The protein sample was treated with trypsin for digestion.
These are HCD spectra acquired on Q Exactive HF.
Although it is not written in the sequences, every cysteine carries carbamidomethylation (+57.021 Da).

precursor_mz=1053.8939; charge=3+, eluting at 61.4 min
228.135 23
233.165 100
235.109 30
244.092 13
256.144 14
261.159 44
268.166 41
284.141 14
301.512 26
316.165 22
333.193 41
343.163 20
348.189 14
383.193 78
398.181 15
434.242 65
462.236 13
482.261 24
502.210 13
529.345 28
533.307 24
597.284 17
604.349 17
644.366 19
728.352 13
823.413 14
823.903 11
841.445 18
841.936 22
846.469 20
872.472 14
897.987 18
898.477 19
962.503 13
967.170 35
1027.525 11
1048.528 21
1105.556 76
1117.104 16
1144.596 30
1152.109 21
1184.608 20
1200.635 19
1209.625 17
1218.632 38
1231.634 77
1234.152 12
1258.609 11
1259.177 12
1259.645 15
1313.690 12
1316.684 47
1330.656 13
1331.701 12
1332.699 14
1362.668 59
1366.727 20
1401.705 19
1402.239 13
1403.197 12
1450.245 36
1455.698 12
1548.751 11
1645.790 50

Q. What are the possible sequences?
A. IFPAVDVDASGTRKEEILLGSDELAVTWK, 99%

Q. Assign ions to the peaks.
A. 233.165 -> a2, 261.159 -> b2, 268.166 -> int(PAV), 316.165 -> y2-NH3, 333.193 -> y2, 383.193 -> int(PAVD), 434.242 -> y3, 482.261 -> int(PAVDV), 533.307 -> y4, 597.284 -> int(PAVDVD), 604.349 -> y5, 846.469 -> y7, 962.503 -> b18-H2O^2, 967.170 -> y27^3, 1048.528 -> y9, 1105.556 -> y10, 1152.109 -> y21^2, 1200.635 -> y11-H2O, 1209.625 -> y22^2, 1218.632 -> y11, 1259.177 -> y23^2, 1313.690 -> y12-H2O, 1316.684 -> y24^2, 1331.701 -> y12, 1332.699 -> y12+i, 1401.705 -> y26^2, 1450.245 -> y27^2